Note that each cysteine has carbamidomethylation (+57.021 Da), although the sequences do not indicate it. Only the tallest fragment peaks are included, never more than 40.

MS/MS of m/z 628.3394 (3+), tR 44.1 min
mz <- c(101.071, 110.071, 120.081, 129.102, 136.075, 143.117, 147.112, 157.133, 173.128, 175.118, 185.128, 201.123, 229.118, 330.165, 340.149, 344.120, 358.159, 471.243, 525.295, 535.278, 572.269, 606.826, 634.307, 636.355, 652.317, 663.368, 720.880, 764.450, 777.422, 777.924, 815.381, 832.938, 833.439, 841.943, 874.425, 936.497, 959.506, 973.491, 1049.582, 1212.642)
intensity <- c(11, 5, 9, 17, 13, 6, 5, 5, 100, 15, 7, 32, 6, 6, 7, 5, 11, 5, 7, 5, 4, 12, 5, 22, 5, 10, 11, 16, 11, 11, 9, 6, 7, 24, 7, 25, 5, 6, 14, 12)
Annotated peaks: 173.128 a2; 201.123 b2; 936.497 y8; 841.943 y14 2+; 636.355 y5; 764.450 y6; 175.118 y1; 1049.582 y9; 136.075 immonium Y; 606.826 y10 2+; 1212.642 y10; 720.880 y12 2+; 777.924 y13 2+ isotope; 101.071 immonium Q; 358.159 int(ELD); 777.422 y13 2+; 663.368 y11 2+; 340.149 int(ELD-H2O); 833.439 y14-H2O 2+ isotope; 525.295 y9 2+; 330.165 b3; 832.938 y14-H2O 2+; 229.118 int(VE); 471.243 int(ELDI); 110.071 immonium H
Best candidate: TVELDIYLGDKPVQHR (0.99)
PTMs: none
Calculated monoisotopic mass: 1881.9949 Da
Mass error: +0.8 ppm
Explained intensity: 80%
Bond coverage: 10 of 15
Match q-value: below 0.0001
Source protein: Gelsolin-like protein 1 (LOC116300248, A0A6P8IA26)
Protein positions: 114-129
Observed mass: 1881.996 Da
Order taken from the database: T1-V2, G9-D10, P12-H15

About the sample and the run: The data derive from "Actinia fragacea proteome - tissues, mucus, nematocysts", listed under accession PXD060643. The sample analysed here came from Actinia fragacea. For digestion, trypsin was used. These spectra were measured on Q Exactive HF.